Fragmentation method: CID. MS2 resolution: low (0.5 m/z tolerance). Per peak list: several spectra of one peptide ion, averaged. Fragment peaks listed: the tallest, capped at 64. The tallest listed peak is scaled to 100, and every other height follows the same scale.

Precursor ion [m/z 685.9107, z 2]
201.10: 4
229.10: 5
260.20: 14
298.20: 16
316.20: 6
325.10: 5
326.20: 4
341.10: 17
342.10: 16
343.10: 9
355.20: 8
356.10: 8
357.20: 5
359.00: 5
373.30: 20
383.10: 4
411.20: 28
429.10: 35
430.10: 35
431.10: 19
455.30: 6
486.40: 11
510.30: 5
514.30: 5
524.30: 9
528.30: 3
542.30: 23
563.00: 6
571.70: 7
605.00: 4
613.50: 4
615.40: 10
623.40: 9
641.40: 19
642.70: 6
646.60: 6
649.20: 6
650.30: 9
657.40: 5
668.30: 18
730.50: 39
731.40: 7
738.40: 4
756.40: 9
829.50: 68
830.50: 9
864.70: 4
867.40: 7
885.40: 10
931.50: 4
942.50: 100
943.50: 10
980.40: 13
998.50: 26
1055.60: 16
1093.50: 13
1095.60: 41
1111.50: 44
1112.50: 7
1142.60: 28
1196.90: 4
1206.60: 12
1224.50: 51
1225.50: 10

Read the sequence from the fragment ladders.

Precursor record: m/z 685.9107 | charge 2+ | neutral mass 1369.807 Da.

y ladder, starting at 19.018 for water plus a proton, read from the C-terminus:
y2 260.20: +241.18 = perhaps K/Q + L/I (order unknown)
y3 373.30: +113.10 = L/I
y4 486.40: +113.10 = L/I
y5 615.40: +129.00 = E
y6 730.50: +115.10 = D
y7 829.50: +99.00 = V
y8 942.50: +113.00 = L/I
y9 1055.60: +113.10 = L/I
y10 1142.60: +87.00 = S
Spacing between the final y ion and MH+: 228.21 = perhaps D + L/I, or E + V, or M + P, or N + N (order unknown)

b ions: N-terminus first, starting mass one proton (1.007):
b2 229.10: +228.09 = perhaps D + L/I, or E + V, or M + P, or N + N (order unknown)
b3 316.20: +87.10 = S
b4 429.10: +112.90 = L/I
b5 542.30: +113.20 = L/I
b6 641.40: +99.10 = V
b7 756.40: +115.00 = D
b8 885.40: +129.00 = E
b9 998.50: +113.10 = L/I
b10 1111.50: +113.00 = L/I
b11 1224.50: +113.00 = L/I
Gap from the last b ion to MH+ - H2O: 128.30 = K/Q

Together the steps give (228.09 Da)SLLVDELLL(K/Q), with each open stretch written as its mass. Any L could be I.

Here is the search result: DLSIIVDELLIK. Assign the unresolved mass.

- DL: calculated 228.111, observed 228.09
Peptide mass: 1369.807 Da (calculated).

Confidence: 99%
Annotated peaks:
942.50 y8+
829.50 y7+
1224.50 b11+
1111.50 b10+
730.50 y6+
429.10 b4+
1142.60 y10+
411.20 b4-H2O+
998.50 b9+
542.30 b5+
373.30 y3+
641.40 b6+
1055.60 y9+
298.20 b3-H2O+
260.20 y2+
980.40 b9-H2O+
1093.50 b10-H2O+
1206.60 b11-H2O+
486.40 y4+
615.40 y5+
943.50 y8+ isotope
885.40 b8+
1225.50 b11+ isotope
524.30 b5-H2O+
830.50 y7+ isotope
623.40 b6-H2O+
756.40 b7+
355.20 y3-H2O+
1112.50 b10+ isotope
731.40 y6+ isotope
867.40 b8-H2O+
316.20 b3+
229.10 b2+
514.30 a5+
201.10 a2+
738.40 b7-H2O+
528.30 y9++